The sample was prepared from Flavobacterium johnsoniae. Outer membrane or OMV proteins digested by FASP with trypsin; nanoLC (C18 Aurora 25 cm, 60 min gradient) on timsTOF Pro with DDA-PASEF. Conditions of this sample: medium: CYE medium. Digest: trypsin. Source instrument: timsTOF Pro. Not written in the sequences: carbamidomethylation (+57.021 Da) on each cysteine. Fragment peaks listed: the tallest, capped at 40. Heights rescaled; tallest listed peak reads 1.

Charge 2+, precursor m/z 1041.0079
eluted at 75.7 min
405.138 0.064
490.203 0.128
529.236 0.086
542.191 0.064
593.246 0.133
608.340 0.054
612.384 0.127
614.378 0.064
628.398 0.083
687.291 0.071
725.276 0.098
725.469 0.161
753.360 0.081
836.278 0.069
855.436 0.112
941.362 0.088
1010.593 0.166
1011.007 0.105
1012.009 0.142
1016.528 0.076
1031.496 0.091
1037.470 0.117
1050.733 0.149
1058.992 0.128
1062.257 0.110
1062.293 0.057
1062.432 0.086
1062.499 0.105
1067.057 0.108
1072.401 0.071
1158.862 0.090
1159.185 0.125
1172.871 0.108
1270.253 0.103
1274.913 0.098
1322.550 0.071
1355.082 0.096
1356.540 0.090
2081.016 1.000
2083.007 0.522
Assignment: YSGGGDWYANPTSLPNLIR
How sure: weak
Runners-up: n/a
Observed mass: 2080.001 Da
Fragment matches:
- parent, 2081.016
- y9, 1010.593
- y6, 725.469
- y5, 612.384
- b13, 1356.540